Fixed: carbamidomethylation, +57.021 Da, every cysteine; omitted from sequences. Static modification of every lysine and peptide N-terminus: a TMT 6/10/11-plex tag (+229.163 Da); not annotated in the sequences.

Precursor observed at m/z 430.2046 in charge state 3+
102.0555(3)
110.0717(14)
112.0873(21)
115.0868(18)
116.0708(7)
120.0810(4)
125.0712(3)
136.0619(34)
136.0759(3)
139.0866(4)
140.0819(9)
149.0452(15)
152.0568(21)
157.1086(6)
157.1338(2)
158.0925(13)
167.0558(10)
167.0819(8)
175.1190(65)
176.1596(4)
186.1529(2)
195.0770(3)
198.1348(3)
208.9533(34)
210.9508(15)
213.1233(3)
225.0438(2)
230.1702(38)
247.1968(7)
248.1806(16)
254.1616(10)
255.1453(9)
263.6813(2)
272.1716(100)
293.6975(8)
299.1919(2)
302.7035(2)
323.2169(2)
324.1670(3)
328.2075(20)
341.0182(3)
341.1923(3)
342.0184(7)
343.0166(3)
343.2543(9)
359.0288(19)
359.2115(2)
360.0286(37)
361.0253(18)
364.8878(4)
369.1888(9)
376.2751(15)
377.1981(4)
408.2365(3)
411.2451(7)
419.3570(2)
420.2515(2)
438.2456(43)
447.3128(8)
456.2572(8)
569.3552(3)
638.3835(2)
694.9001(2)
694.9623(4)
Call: LSRS(ph)PS(ph)PR, probability 0.98
Elemental formula: C45[13C]4H88N15[15N]O20P2; Mass error: -1.6 ppm; Intensity explained: 46%; Protein's organism: Homo sapiens; Order not shown by the fragments: S2-R3, P5-S6
Labelled peaks:
175.1190,y1
272.1716,y2
343.2543,b1
293.6975,b3²⁺
377.1981,b4²⁺
157.1086,y1-H2O
158.0925,y1-NH3
254.1616,y2-H2O
255.1453,y2-NH3
341.1923,y3-H3PO4
438.2456,y4-H3PO4
569.3552,b3-NH3
328.2075,b4-H3PO4²⁺
112.0873,immonium R-NH3
230.1702,tag ion

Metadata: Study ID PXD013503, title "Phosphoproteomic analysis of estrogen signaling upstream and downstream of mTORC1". Organism(s): Homo sapiens. Conditions of this sample: strain: MCF-7; material: cells; mixed conditions: estrogen; estrogen plus rapamycin. MS/MS acquired on Q Exactive.